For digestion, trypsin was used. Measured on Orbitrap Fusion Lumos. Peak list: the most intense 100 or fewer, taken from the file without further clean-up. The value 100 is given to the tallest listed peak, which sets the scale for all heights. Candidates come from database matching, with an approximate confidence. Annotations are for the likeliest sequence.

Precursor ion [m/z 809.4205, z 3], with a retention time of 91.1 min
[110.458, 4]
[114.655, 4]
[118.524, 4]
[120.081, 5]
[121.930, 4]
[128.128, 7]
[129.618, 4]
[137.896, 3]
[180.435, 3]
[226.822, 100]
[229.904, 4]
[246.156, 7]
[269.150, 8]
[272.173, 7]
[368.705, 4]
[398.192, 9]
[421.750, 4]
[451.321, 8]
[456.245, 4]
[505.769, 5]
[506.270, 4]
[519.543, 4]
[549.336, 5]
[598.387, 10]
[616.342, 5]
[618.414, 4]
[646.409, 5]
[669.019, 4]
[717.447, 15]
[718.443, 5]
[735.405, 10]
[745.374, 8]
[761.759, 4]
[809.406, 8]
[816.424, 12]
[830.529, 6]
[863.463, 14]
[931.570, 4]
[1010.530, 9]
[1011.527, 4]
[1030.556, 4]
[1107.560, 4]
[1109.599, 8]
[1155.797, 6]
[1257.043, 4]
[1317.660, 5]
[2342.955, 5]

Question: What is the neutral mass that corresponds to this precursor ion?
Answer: 2425.240 Da, where the mass equals 3 times (m/z − 1.00728).

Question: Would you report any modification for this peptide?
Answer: Yes, it is modified: a TMTpro tag on the N-terminus and deamidation on N18.

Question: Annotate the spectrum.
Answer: {"246.156": "y2", "616.342": "y6", "745.374": "y7", "816.424": "y8", "1030.556": "y10", "1317.660": "y13", "549.336": "b2", "735.405": "b4", "863.463": "b5", "1010.530": "b6", "1109.599": "b7", "456.245": "y9-H2O²⁺", "120.081": "imm. F", "128.128": "reporter", "1011.527": "b6 iso1"}

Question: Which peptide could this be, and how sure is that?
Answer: (+304.21)-LMGEQFVTGETIAEALAN(+0.98)AR
Chance of being right: 0.95
Close rivals: none found